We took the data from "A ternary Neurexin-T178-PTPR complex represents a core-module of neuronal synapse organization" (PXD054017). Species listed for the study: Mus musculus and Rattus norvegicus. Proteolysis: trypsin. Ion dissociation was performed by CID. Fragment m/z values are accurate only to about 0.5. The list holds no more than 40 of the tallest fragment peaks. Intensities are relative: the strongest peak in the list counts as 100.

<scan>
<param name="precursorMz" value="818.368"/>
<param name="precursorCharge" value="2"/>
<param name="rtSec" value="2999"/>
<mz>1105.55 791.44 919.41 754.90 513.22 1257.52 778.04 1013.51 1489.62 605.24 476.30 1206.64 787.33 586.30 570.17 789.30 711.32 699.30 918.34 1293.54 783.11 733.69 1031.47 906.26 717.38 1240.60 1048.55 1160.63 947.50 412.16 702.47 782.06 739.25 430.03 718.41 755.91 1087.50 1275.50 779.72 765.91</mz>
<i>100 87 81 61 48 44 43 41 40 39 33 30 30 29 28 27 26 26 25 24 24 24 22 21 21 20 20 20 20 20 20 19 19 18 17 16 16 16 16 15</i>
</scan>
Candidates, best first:
#1 (+27.99)-GEQSTGENSLEDLTK | 0.85
Chemical formula: C65H106N18O31; Theoretical neutral mass: 1634.7271 Da; Backbone bonds with an ion: 11 of 14; Order not shown by the fragments: G1-E2, N8-S9, L13-T14
Fragment matches:
| m/z | ion |
|---|---|
| 412.16 | b4-H2O |
| 430.03 | b4 |
| 476.30 | y4 |
| 513.22 | b5-H2O |
| 570.17 | b6-H2O |
| 605.24 | y5 |
| 699.30 | b7-H2O |
| 702.47 | y13-H2O(2+) |
| 711.32 | y13(2+) |
| 717.38 | b7 |
| 718.41 | y6 |
| 918.34 | b9 |
| 919.41 | y8 |
| 1013.51 | b10-H2O |
| 1031.47 | b10 |
| 1048.55 | y9 |
| 1087.50 | y10-H2O |
| 1105.55 | y10 |
| 1206.64 | y11 |
| 1257.52 | b12-H2O |
| 1275.50 | b12 |
| 1293.54 | y12 |
| 1489.62 | b14 |